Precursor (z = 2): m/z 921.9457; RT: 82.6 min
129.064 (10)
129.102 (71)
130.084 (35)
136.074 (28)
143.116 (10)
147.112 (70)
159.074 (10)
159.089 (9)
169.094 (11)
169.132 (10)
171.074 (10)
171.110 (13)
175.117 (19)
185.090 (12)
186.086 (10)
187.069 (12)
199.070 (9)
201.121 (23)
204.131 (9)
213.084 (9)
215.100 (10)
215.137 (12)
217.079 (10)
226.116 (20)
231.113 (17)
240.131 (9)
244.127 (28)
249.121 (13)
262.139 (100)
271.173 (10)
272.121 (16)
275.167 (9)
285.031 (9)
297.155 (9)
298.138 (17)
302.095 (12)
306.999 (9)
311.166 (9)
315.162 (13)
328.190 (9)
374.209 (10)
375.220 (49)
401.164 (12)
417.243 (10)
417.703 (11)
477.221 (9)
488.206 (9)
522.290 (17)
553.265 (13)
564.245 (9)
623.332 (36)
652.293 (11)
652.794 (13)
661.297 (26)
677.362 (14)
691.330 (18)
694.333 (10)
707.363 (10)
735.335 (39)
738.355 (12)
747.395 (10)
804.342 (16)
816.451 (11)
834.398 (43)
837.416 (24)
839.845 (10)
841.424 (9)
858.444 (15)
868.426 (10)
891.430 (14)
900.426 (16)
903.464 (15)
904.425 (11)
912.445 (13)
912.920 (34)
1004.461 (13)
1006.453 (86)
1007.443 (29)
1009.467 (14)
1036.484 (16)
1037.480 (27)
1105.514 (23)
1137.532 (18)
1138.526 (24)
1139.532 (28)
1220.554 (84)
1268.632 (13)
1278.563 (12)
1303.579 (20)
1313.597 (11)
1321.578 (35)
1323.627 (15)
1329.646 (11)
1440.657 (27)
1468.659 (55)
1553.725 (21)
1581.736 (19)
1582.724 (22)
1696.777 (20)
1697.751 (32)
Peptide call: RGATGYEVGDVDTFIDK
Probability correct: 99%
PTMs: none
Chemical formula: C80H123N21O29
Calculated monoisotopic mass: 1841.8796 Da
Precursor error: -1.5 ppm
Intensity explained: 57%
Cleavages seen: 10 of 16
Order not fixed by the main ion series: R1-E7
Peak labels: y1 +K 147.112; y2 +D 262.139; y3 +I 375.220; y4 +F 522.290; y5 +T 623.332; y6 +D 738.355; y7 +V 837.416; y9 +GD 1009.467; b7 735.335; b8 +V 834.398; b8^2 417.703; b9 +G 891.430; b10 +D 1006.453; b11 +V 1105.514; b11^2 553.265; b12 +D 1220.554; b13 +T 1321.578; b13^2 661.297; b14 +F 1468.659; b15 +I 1581.736; b16 +D 1696.777; y1-H2O 129.102; y1-NH3 130.084; y2-H2O 244.127; y13-NH3 1440.657; b13-H2O 1303.579; b13-H2O^2 652.293; b13-NH3^2 652.794; precursor-H2O^2 912.920; int. GA 129.064; int. TG 159.074; int. DT-H2O 199.070; int. DV 215.100; int. DT 217.079; int. TF 249.121; int. VGD 272.121; int. EVGD 401.164; Imm-Y 136.074

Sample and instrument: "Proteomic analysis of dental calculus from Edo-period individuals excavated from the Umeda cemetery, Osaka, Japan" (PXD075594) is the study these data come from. Recorded for this sample: organism: Homo sapiens; material: dental calculus (archaeological). For digestion, trypsin was used. Fragmentation by HCD; spectra measured on Q Exactive Plus.